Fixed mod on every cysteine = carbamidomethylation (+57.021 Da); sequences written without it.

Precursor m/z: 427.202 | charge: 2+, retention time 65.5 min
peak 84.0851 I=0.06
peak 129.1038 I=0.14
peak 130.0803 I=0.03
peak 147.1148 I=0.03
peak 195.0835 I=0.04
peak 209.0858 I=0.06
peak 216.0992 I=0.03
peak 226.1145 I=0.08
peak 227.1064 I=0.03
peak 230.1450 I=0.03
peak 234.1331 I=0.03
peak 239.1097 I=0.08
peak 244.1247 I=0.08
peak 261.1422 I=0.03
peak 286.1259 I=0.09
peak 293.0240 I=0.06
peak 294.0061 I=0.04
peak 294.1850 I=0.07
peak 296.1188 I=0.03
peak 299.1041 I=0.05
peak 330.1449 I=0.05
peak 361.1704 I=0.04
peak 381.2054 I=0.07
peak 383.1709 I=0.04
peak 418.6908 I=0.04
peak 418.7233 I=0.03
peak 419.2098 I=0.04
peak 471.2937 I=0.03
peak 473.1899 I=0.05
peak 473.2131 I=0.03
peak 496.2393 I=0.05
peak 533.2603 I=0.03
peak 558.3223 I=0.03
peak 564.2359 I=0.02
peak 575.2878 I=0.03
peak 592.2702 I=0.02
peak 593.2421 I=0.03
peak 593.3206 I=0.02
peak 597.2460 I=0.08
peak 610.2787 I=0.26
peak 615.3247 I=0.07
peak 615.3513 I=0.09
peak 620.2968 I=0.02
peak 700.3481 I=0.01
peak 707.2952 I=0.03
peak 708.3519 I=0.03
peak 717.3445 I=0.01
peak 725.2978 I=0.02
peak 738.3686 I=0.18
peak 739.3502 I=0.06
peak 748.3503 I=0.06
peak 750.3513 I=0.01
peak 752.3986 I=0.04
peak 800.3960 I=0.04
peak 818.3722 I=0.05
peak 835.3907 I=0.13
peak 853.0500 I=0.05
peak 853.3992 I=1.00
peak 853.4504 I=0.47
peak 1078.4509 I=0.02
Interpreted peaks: 147.11 y1 +K, 294.19 y2 +F, 381.21 y3 +S, 496.24 y4 +D, 610.28 y5 +N, 738.37 y6 +K, 244.12 b2 +DK, 473.19 b4 +ND, 707.30 b6 +SF, 592.27 y5-18, 593.24 y5-17, 361.17 y6-17^2+, 226.11 b2-18, 227.11 b2-17, 418.69 precursor-17^2+, 853.40 precursor
Best match: DKNDSFK
Assignment confidence: almost certain, 99%
Mods: none; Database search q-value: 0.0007; Residues the ladder does not order: none

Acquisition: Recorded for this sample: organism: Helicobacter pylori. Digestion was done with trypsin.